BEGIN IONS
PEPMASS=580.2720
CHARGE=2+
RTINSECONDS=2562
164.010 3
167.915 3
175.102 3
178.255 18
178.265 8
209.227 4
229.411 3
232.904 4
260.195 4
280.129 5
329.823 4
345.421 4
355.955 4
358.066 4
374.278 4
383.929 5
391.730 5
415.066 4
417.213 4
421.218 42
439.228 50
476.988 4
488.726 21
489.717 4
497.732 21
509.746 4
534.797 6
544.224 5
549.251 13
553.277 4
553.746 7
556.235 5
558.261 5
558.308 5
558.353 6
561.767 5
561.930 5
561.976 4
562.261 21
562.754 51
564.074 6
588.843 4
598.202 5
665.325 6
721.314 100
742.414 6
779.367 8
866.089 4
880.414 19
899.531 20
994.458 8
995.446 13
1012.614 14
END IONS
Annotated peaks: 280.129 y2, 721.314 y6, 439.228 b4, 665.325 b6, 779.367 b7, 880.414 b8, 994.458 b9, 497.732 b9^2, 421.218 b4-H2O, 488.726 b9-H2O^2, 556.235 internal PENTN
Sequence: THSIPENTNF
Est. probability: 99%
Modified residues: none
Calculated monoisotopic mass: 1158.5306 Da
Mass error: -1.0 ppm
Neutral mass: 1158.529 Da
Residues whose order the peaks leave open: T1-I4, P5-E6

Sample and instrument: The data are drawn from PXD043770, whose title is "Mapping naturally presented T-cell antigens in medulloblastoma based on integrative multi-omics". Source organism: Homo sapiens. Conditions of this sample: material: brain tumor tissue; clinical group: medulloblastoma; extract: HLA class I immunoprecipitation (W6/32). The peptides went into the measurement without being digested by a protease. MS/MS on Orbitrap Fusion Lumos, fragmentation by CID.